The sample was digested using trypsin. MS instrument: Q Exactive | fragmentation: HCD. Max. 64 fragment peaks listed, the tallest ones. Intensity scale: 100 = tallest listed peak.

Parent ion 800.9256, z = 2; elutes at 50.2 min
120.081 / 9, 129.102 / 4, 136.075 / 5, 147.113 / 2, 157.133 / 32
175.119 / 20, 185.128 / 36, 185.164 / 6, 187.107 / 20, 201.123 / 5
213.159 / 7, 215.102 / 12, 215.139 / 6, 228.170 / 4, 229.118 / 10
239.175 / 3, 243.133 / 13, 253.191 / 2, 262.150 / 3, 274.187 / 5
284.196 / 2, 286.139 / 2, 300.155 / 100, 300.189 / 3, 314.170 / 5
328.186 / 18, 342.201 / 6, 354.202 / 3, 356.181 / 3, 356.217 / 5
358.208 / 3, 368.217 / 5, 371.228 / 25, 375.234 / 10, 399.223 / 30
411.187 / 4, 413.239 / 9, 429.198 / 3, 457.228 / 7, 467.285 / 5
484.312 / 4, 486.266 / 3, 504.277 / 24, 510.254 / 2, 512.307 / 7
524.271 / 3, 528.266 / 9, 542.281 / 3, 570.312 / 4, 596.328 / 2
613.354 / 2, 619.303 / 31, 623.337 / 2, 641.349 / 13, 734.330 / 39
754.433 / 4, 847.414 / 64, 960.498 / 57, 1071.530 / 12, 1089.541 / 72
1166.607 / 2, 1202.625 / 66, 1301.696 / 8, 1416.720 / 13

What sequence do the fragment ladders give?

Precursor record: m/z 800.9256 | charge 2+ | neutral mass 1599.837 Da.

y ions read from the C-terminal end; the starting point is water plus a proton (19.018):
y1 175.119: +156.101 = R
y2 274.187: +99.068 = V
y3 375.234: +101.047 = T
y4 504.277: +129.043 = E
y5 619.303: +115.026 = D
y6 734.330: +115.027 = D
y7 847.414: +113.084 = L/I
y8 960.498: +113.084 = L/I
y9 1089.541: +129.043 = E
y10 1202.625: +113.084 = L/I
y11 1301.696: +99.071 = V
y12 1416.720: +115.024 = D
From the last y ion up to MH+: 184.12 = a gap, perhaps A + L/I

b ions in order from the N-terminus, measured from a proton (1.007):
b2 185.128: +184.121 = a gap, perhaps A + L/I
b3 300.155: +115.027 = D
b4 399.223: +99.068 = V
b5 512.307: +113.084 = L/I
b6 641.349: +129.042 = E
b7 754.433: +113.084 = L/I

These singly charged ions give only part of the sequence: [184.121]DVLELLDDETVR. Mass does not tell L from I, so L stands for either.

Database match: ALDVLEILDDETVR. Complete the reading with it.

AL accounts for the 184.121 gap (calc. 184.121).
The whole peptide comes to 1599.836 Da, against 1599.837 measured.

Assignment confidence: 99%
Interpreted peaks:
* 175.119 = y1
* 274.187 = y2
* 375.234 = y3
* 504.277 = y4
* 619.303 = y5
* 734.330 = y6
* 847.414 = y7
* 960.498 = y8
* 1089.541 = y9
* 1202.625 = y10
* 1301.696 = y11
* 1416.720 = y12
* 185.128 = b2
* 300.155 = b3
* 399.223 = b4
* 512.307 = b5
* 641.349 = b6
* 754.433 = b7
* 358.208 = y3-NH3
* 486.266 = y4-H2O
* 1071.530 = y9-H2O
* 623.337 = b6-H2O
* 157.133 = a2
* 371.228 = a4
* 484.312 = a5
* 613.354 = a6
* 185.164 = int VL-CO
* 187.107 = int DV-CO
* 201.123 = int TV
* 213.159 = int VL
* 215.102 = int DV
* 215.139 = int LE-CO
* 229.118 = int LD
* 243.133 = int LE
* 328.186 = int LDV
* 342.201 = int VLE
* 356.217 = int LEI
* 457.228 = int DVLE